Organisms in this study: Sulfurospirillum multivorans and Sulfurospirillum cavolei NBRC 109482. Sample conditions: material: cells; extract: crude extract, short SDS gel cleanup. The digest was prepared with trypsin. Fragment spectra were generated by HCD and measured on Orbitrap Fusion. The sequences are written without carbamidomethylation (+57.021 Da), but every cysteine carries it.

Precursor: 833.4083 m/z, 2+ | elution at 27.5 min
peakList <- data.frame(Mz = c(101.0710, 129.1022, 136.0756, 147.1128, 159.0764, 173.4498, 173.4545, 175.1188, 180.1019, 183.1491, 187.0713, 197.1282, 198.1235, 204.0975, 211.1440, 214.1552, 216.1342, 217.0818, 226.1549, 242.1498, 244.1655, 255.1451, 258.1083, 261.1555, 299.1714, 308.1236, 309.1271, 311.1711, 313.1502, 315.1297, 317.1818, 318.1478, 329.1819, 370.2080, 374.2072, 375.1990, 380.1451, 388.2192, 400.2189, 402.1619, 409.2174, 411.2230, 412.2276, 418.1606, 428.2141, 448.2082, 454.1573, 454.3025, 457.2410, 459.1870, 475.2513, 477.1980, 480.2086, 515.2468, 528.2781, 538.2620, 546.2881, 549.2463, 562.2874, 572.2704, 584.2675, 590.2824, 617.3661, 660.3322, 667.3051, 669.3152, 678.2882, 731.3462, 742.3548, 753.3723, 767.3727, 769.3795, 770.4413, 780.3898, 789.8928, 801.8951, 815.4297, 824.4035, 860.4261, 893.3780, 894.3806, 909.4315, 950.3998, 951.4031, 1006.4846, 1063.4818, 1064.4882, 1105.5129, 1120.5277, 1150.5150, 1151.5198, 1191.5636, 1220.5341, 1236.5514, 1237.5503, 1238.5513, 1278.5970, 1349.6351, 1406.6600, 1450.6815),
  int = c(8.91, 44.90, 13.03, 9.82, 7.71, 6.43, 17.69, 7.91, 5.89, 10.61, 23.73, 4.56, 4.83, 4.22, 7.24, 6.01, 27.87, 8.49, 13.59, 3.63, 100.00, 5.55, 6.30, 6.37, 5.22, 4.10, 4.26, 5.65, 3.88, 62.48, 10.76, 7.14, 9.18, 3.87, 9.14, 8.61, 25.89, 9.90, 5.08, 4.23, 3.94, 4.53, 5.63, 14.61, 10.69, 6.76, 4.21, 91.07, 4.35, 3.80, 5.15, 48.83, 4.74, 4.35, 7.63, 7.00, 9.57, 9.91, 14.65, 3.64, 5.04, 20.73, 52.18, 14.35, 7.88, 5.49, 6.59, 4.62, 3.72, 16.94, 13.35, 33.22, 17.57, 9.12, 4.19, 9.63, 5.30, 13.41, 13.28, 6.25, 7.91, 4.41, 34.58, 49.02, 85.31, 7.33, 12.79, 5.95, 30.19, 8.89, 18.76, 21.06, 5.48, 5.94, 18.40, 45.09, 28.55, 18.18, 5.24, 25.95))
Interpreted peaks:
y(1)+ +R 175.1188
y(3)+ +AY 409.2174
y(4)+ +E 538.2620
y(5)+ +E 667.3051
y(6)+ +L 780.3898
y(7)+ +E 909.4315
y(8)+ +P 1006.4846
y(9)+ +N 1120.5277
y(10)+ +A 1191.5636
y(11)+ +S 1278.5970
y(12)+ +A 1349.6351
y(13)+ +T 1450.6815
y(14)++ +K 789.8928
b(2)+ +SK 216.1342
b(3)+ +T 317.1818
b(4)+ +A 388.2192
b(5)+ +S 475.2513
b(6)+ +A 546.2881
b(7)+ +N 660.3322
b(2)-H2O+ 198.1235
b(3)-H2O+ 299.1714
b(4)-H2O+ 370.2080
b(5)-H2O+ 457.2410
b(6)-H2O+ 528.2781
prec-H2O++ 824.4035
Imm-Y 136.0756
Shortlist:
1) SKTASANPELEEAYR, almost certain
Bonds covered: 13 of 14
Source protein: Fumarate reductase flavoprotein subunit (frdA, A0AA86AJI6)
Residues: 513-527
Measured neutral mass: 1664.802 Da